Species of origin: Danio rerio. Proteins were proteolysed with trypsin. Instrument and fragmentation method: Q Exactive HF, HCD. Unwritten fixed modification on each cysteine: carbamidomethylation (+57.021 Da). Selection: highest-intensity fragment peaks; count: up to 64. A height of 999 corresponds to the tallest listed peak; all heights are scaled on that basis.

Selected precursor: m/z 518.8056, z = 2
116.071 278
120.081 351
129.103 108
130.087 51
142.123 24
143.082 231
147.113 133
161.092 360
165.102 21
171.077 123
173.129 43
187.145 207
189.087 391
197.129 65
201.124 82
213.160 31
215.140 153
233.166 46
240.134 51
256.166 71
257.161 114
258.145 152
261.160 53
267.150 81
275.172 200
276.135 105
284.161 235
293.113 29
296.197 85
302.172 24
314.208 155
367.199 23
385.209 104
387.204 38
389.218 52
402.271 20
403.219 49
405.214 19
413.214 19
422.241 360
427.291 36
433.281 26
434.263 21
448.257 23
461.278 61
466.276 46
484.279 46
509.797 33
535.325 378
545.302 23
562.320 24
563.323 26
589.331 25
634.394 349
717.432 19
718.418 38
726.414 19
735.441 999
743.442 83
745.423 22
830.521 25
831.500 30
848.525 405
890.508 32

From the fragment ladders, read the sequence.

The precursor ion at m/z 518.8056 carries charge 2+, so its neutral mass is 1035.597 Da.

The y series is read from the C-terminus and starts from water plus a proton (19.018):
y1 147.113: +128.095 = K
y2 275.172: +128.059 = Q
y3 422.241: +147.069 = F
y4 535.325: +113.084 = L/I
y5 634.394: +99.069 = V
y6 735.441: +101.047 = T
y7 848.525: +113.084 = L/I
Beyond the last y ion, up to the whole peptide (MH+): 188.08 = a mass that would fit G + M, or S + T

Here is the b series, read from the N-terminus and starting from a proton (1.007):
b2 189.087: +188.080 = a mass that would fit G + M, or S + T
b3 302.172: +113.085 = L/I
b4 403.219: +101.047 = T
b(n) 890.508: +487.289 = residues not identified by this step
What remains between the final b ion and the whole peptide (MH+, less water)? 128.09 = K

What the steps support is [188.080]LTVLFQK; they leave the rest open. I and L are not distinguished.

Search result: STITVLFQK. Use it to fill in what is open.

188.080: ST, 188.080 by calculation
Calculated mass 1035.596 Da; observed 1035.597 Da.

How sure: confident, 99%
Identified fragments:
- 735.441: y_6
- 848.525: y_7
- 189.087: b_2
- 535.325: y_4
- 161.092: a_2
- 422.241: y_3
- 120.081: immonium F
- 634.394: y_5
- 284.161: b_3-H2O
- 187.145: TI-CO internal
- 275.172: y_2
- 314.208: ITV internal
- 215.140: TI internal
- 258.145: y_2-NH3
- 147.113: y_1
- 171.077: b_2-H2O
- 257.161: y_2-H2O
- 129.103: y_1-H2O
- 276.135: FQ internal
- 385.209: b_4-H2O
- 296.197: ITV-H2O internal
- 201.124: TV internal
- 197.129: TI-H2O internal
- 461.278: TVLF internal
- 261.160: LF internal
- 389.218: LFQ internal
- 130.087: y_1-NH3
- 403.219: b_4
- 233.166: LF-CO internal
- 484.279: b_5-H2O
- 173.129: TV-CO internal
- 718.418: y_6-NH3
- 427.291: ITVL internal
- 509.797: p-H2O^2
- 890.508: b_8
- 213.160: VL internal
- 831.500: y_7-NH3
- 830.521: y_7-H2O
- 302.172: b_3
- 405.214: y_3-NH3
- 717.432: y_6-H2O